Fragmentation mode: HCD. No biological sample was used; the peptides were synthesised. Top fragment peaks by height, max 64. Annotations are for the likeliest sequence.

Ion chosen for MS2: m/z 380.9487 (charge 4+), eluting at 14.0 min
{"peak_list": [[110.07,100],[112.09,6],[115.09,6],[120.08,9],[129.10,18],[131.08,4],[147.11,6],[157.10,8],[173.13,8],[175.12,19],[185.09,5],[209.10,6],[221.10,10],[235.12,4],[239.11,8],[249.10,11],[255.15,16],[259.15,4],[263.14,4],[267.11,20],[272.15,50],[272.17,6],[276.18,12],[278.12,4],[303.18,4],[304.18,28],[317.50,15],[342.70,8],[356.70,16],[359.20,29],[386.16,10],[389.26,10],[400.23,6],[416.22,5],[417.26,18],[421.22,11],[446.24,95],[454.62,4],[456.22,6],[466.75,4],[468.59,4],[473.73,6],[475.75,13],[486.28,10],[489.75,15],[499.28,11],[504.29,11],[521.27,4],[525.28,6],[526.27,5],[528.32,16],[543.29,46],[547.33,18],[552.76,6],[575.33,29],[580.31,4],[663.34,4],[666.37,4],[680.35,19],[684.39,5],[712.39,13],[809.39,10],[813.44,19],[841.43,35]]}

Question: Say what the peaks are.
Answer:
- y1 +R, 175.12
- y2 +P, 272.17
- y3 +S, 359.20
- y4 +S, 446.24
- y5 +P, 543.29
- y5^2+, 272.15
- y6 +H, 680.35
- y7 +E, 809.39
- y8^2+ +H, 473.73
- y10^2+ +SA, 552.76
- b2 +RF, 304.18
- b3 +L, 417.26
- b4 +S, 504.29
- b5 +A, 575.33
- b6 +H, 712.39
- b6^2+, 356.70
- b7 +E, 841.43
- b7^2+, 421.22
- b8^2+ +H, 489.75
- y2-NH3, 255.15
- y5-H2O, 525.28
- y5-H2O^2+, 263.14
- b4-H2O, 486.28
- a2, 276.18
- a3, 389.26
- a5, 547.33
- a7, 813.44
- int PS-CO, 157.10
- int PS, 185.09
- int AH, 209.10
- int HP, 235.12
- int HE-CO, 239.11
- int HE-H2O, 249.10
- int HE, 267.11
- imm(H), 110.07
- imm(R-NH3), 112.09
- imm(F), 120.08

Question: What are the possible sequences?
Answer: RFLSAHEHPSSPR (prob. 99%)

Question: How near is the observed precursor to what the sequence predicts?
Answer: Theory gives m/z 380.9484; the error is then +0.8 ppm.

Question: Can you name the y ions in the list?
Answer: y1, y2, y3, y4, y5, y6, y7, y8 and y10.

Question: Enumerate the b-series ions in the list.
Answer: b2, b3, b4, b5, b6, b7 and b8.